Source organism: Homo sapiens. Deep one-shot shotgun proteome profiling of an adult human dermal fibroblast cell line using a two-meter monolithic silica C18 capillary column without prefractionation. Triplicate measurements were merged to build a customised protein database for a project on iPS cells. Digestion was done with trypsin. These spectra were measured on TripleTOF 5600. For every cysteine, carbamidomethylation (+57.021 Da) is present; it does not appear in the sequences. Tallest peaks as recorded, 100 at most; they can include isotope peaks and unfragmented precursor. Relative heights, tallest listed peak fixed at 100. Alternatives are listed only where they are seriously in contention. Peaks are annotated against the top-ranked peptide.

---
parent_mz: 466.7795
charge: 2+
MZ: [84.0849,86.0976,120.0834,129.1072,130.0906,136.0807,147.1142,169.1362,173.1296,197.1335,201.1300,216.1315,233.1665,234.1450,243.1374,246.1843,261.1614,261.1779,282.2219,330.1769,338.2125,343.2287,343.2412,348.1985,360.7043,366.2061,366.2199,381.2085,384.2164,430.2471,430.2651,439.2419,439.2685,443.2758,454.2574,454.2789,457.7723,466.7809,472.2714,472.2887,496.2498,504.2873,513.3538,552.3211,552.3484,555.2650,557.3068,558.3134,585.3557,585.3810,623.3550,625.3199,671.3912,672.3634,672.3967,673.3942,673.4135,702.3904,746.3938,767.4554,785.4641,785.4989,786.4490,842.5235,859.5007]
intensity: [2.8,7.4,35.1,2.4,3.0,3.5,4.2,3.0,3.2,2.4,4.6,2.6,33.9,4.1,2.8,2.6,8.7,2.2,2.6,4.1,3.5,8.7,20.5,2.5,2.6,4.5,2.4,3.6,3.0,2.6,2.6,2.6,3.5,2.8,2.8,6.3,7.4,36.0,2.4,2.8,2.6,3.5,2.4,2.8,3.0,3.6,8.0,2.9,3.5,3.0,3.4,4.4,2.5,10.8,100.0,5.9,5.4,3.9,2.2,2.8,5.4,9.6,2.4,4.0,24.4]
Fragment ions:
y6+ 672.3967
parent++ 466.7809
immonium F 120.0834
a2+ 233.1665
y3+ 343.2287
b2+ 261.1614
immonium L/I 86.0976
parent-H2O++ 457.7723
y6+ iso1 673.3942
y7+ 785.4641
y1+ 147.1142
b3-H2O+ 330.1769
y5+ 585.3557
y4-H2O+ 454.2574
int LE 243.1374
b4-H2O+ 443.2758
y7-H2O+ 767.4554
y2+ 246.1843
b3+ 348.1985
y4+ 472.2714
b7+ 786.4490
Peptide candidates:
- FLSLEPVK: confident, 99%
Modifications: none
Formula: C45H73N9O12
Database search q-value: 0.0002
Protein: G1/S-specific cyclin-D1 (CCND1, P24385)
Location: 88-95
Protein's organism: Homo sapiens
Precursor neutral mass: 931.544 Da